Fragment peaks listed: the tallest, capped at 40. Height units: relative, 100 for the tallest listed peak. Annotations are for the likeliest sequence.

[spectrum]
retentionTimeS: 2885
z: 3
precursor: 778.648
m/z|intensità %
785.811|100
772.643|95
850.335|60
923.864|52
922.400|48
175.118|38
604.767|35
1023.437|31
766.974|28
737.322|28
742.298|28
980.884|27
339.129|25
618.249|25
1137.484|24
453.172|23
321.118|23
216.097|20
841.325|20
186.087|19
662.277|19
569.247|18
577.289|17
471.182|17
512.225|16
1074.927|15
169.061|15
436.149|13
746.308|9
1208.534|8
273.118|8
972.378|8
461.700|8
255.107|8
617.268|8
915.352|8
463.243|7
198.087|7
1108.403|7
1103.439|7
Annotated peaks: 175.118 is y1+ +R, 463.243 is y3+ +C[Carbamidomethyl]K, 577.289 is y4+ +N, 737.322 is y5+ +C[Carbamidomethyl], 922.400 is y7+ +GQ, 461.700 is y7++, 1023.437 is y8+ +T, 512.225 is y8++, 1137.484 is y9+ +N, 569.247 is y9++, 1208.534 is y10+ +A, 604.767 is y10++, 662.277 is y11++ +D, 742.298 is y12++ +C[Carbamidomethyl], 785.811 is y13++ +S, 850.335 is y14++ +E, 923.864 is y15++ +F, 980.884 is y16++ +N, 1074.927 is y18++ +ST, 1103.439 is y19++ +G, 186.087 is b2+ +QG, 273.118 is b3+ +S, 841.325 is y14-H2O++, 915.352 is y15-NH3++, 972.378 is y16-NH3++, 169.061 is b2-NH3+, 255.107 is b3-H2O+, 471.182 is b5-NH3+, 617.268 is b6-H2O+, 618.249 is b6-NH3+, 746.308 is b7-H2O+, 1108.403 is b10-H2O+, 772.643 is parent-H2O+++, 198.087 is TN-H2O internal, 216.097 is TN internal
What it could be:
1) QGSTNFESC[Carbamidomethyl]DANTGQC[Carbamidomethyl]NC[Carbamidomethyl]KR (high, 99%)
Modifications: carbamidomethylation on C9, carbamidomethylation on C16 and carbamidomethylation on C18; Formula: C88H140N32O37S3; Monoisotopic mass: 2332.9219 Da; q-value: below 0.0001; Neutral mass: 2332.922 Da; Order taken from the database: G14-Q15, C18-K19

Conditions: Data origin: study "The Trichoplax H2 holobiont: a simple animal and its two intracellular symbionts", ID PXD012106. The sample was obtained from Trichoplax sp. H2. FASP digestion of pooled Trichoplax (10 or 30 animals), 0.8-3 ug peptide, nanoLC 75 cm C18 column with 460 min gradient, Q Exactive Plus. The sample: material: whole animals. Proteins were digested with trypsin. Fragmentation by HCD.